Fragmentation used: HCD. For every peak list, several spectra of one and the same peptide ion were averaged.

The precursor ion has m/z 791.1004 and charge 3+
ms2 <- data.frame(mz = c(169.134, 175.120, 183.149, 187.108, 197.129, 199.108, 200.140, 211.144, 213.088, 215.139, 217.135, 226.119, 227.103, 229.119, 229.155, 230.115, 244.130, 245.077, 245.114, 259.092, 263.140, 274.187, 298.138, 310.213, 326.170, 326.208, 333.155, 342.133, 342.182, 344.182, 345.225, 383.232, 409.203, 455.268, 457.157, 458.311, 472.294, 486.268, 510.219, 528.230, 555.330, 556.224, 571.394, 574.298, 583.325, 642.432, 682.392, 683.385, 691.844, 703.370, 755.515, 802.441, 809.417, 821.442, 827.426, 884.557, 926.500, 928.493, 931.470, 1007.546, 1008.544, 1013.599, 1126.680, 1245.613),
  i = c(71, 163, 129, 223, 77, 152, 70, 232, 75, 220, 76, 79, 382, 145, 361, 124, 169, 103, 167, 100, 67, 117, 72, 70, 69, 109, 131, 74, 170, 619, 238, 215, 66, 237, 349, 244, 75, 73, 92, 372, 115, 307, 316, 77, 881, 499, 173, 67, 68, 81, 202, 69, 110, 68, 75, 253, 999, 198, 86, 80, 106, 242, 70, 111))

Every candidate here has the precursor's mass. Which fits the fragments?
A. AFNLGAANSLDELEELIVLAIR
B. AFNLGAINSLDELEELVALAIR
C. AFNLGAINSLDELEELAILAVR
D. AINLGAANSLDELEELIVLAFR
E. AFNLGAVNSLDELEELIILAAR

Final answer: C, AFNLGAINSLDELEELAILAVR.

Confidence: 99%
Ions assigned:
- y1, 175.120
- y2, 274.187
- b3, 333.155
- y3, 345.225
- y4, 458.311
- y10-NH3²⁺, 555.330
- y5, 571.394
- b6, 574.298
- y6, 642.432
- y7, 755.515
- y8, 884.557
- y17-NH3²⁺, 926.500
- y9, 1013.599
- y10, 1126.680
- b12, 1245.613